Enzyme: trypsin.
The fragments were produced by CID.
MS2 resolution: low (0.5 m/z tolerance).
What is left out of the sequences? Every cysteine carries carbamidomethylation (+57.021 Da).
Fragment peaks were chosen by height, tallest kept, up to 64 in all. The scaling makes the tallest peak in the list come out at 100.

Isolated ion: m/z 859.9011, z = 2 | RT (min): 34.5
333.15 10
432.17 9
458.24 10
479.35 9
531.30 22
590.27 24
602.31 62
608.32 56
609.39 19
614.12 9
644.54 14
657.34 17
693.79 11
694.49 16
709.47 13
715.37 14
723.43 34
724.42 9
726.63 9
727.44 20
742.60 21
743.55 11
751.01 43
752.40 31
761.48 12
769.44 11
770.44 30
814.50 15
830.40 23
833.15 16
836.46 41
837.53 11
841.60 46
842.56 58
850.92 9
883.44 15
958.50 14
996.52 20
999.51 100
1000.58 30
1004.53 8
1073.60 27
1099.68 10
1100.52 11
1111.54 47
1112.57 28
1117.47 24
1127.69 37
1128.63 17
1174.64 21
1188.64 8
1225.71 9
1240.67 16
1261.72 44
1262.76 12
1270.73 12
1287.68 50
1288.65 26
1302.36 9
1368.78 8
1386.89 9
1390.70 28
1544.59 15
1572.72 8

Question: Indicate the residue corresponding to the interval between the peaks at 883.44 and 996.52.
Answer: Measured gap 113.08 versus residue mass 113.08: a match to leucine or isoleucine (L/I).

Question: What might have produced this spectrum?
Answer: SMNVCKYLDEQGFK
Reliability: 99%

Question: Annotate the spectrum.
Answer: 333.15: b3, 432.17: b4, 479.35: y4, 590.27: y5-H2O, 608.32: y5, 609.39: y5 13C, 644.54: y10 2+, 693.79: y11 2+, 723.43: y6, 724.42: y6 13C, 751.01: y12 2+, 836.46: y7, 837.53: y7 13C, 850.92: prec-H2O 2+, 883.44: b7, 996.52: b8, 999.51: y8, 1000.58: y8 13C, 1111.54: b9, 1112.57: b9 13C, 1127.69: y9, 1128.63: y9 13C, 1240.67: b10, 1287.68: y10, 1288.65: y10 13C, 1368.78: b11 or y11-H2O, 1572.72: b13

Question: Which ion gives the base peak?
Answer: For m/z 999.51, the assignment is y8: the last 8 residues (YLDEQGFK), charge 1+.

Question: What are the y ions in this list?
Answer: y4, y5, y6, y7, y8, y9, y10, y11 and y12.